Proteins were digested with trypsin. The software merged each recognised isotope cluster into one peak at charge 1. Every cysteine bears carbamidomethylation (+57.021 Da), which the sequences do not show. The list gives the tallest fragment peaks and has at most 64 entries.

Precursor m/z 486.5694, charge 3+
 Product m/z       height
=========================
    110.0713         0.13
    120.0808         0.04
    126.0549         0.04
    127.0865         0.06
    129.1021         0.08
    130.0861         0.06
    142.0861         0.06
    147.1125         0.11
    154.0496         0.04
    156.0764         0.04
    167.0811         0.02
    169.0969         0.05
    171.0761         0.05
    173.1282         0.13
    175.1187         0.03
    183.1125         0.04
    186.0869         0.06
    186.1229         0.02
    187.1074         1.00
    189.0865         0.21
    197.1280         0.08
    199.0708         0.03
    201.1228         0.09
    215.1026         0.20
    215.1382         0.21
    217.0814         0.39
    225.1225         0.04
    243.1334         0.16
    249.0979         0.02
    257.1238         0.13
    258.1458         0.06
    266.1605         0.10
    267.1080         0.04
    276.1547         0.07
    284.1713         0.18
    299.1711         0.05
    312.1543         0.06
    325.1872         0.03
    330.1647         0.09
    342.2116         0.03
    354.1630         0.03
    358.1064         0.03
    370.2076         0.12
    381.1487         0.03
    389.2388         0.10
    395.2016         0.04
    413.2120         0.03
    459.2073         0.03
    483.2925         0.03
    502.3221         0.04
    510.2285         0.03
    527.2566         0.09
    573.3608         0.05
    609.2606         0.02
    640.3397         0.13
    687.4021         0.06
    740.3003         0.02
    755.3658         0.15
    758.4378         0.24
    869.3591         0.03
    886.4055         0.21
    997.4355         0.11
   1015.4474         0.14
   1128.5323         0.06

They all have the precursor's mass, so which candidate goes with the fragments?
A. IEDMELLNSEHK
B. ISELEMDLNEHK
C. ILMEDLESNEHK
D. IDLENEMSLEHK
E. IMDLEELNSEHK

Answer: B
A count of matched b and y ions gives 4 for A, 11 for B, 4 for C, 3 for D and 3 for E.

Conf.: 99%
Fragment ions: Imm-H 110.0713; y1-18 129.1021; y1-17 130.0861; y1 147.1125; a2 173.1282; b2-18 183.1125; b2 201.1228; y2-18 266.1605; y2 284.1713; b3-18 312.1543; b3 330.1647; internal NEH 381.1487; y3-18 395.2016; y3 413.2120; internal SELE 459.2073; y4-17 510.2285; y4 527.2566; y5 640.3397; y6 755.3658; y7 886.4055; y8-18 997.4355; y8 1015.4474; y9 1128.5323